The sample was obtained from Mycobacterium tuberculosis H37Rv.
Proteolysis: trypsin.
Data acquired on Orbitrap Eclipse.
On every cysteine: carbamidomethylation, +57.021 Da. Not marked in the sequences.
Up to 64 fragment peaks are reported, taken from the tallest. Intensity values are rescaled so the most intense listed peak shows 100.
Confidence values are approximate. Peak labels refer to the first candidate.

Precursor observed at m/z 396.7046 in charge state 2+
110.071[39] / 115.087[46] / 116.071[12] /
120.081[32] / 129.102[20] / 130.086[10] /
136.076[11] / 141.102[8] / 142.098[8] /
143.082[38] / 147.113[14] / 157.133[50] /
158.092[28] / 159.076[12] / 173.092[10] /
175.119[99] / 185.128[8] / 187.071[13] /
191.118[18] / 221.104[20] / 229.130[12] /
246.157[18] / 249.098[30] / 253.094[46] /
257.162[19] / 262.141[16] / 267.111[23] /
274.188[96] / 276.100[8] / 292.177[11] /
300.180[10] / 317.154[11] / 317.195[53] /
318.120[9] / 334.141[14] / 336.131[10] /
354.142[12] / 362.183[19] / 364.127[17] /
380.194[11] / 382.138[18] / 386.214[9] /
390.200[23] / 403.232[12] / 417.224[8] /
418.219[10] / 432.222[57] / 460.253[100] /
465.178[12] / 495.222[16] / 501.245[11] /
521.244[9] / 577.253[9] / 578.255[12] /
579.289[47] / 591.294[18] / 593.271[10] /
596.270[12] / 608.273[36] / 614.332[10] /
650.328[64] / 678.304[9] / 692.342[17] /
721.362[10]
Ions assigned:
y1 +R: 175.12
y2 +A: 246.16
y3 +A: 317.20
y4 +D: 432.22
y5 +F: 579.29
y6 +A: 650.33
y7 +A: 721.36
b2 +AA: 143.08
y1-NH3: 158.09
y2-NH3: 229.13
y6-NH3^2+: 317.15
a2: 115.09
int. AFD: 334.14
F immonium: 120.08
Top candidate: AAAFDAAR [very high]
Calculated monoisotopic mass: 791.3926 Da; Cleavages seen: 7 of 7; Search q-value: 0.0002; Protein match: Molybdopterin synthase catalytic subunit 1 (moaX, Q6MWY3); Protein positions: 185-192; Organism: Mycobacterium tuberculosis